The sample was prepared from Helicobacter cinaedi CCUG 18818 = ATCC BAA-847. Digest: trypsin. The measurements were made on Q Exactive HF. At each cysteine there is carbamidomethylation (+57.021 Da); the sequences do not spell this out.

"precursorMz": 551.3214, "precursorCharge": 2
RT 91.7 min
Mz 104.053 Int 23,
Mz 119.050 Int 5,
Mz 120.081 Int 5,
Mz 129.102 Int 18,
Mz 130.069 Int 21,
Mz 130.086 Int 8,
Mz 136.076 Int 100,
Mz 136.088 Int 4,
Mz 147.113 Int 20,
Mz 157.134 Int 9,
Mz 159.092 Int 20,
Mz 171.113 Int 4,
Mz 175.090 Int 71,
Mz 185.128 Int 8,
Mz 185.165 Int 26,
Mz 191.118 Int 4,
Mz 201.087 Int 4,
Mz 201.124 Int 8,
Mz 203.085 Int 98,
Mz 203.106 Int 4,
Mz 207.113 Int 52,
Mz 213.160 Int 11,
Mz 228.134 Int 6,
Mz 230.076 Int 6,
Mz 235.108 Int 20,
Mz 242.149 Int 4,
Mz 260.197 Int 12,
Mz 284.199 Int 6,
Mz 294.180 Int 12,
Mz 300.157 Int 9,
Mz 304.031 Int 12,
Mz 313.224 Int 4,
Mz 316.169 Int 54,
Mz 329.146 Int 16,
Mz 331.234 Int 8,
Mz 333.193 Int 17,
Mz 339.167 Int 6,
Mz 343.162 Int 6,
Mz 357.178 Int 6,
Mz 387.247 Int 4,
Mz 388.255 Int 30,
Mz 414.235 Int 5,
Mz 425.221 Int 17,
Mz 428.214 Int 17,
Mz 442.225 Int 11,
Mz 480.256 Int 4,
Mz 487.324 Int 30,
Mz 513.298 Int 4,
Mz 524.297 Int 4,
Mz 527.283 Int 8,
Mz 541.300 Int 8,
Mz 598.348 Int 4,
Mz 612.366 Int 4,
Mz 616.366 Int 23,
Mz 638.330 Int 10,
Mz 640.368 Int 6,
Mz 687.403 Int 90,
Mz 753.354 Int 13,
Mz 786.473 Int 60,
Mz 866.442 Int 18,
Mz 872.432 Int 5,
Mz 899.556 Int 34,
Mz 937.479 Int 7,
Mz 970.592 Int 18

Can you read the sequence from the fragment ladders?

The precursor at m/z 551.3214, charge 2+, has a neutral mass of 1100.628 Da.

y series | from C-terminus | start H2O + H+ (19.018):
y1 147.113: +128.095 = K
y2 260.197: +113.084 = L/I
y3 331.234: +71.037 = A
y4 388.255: +57.021 = G
y5 487.324: +99.069 = V
y6 616.366: +129.042 = E
y7 687.403: +71.037 = A
y8 786.473: +99.070 = V
y9 899.556: +113.083 = L/I
y10 970.592: +71.036 = A
From the end of the y ladder to the whole peptide (MH+): 131.04 = M

b series, read from the N-terminus, beginning at a proton (1.007):
b2 203.085: +202.078 = tentatively A + M, or D + S, or T + T, order unknown
b3 316.169: +113.084 = L/I

The matched peptide reads MALVAEVGALK and has a calculated mass of 1100.626 Da. The masses do not tell L from I, so that choice is not read from the ladders.

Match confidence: very strong, 99%
Explained peaks:
| m/z | ion |
|---|---|
| 147.113 | y1 |
| 260.197 | y2 |
| 331.234 | y3 |
| 388.255 | y4 |
| 487.324 | y5 |
| 616.366 | y6 |
| 687.403 | y7 |
| 786.473 | y8 |
| 899.556 | y9 |
| 970.592 | y10 |
| 203.085 | b2 |
| 316.169 | b3 |
| 129.102 | y1-H2O |
| 130.086 | y1-NH3 |
| 313.224 | y3-H2O |
| 175.090 | a2 |
| 157.134 | AL-CO internal |
| 171.113 | VA internal |
| 185.128 | AL internal |
| 185.165 | LV-CO internal |
| 201.087 | AE internal |
| 213.160 | LV internal |
| 228.134 | VGA internal |
| 242.149 | GAL internal |
| 284.199 | ALV internal |
| 300.157 | VAE internal |
| 357.178 | AEVG internal |
| 104.053 | immonium M |
Another precursor seems to contribute: YALDNVMFK/2 at m/z 550.78, with b2 235.108, y2 294.180, y3 425.221, y5 638.330, y7 866.442, y8 937.479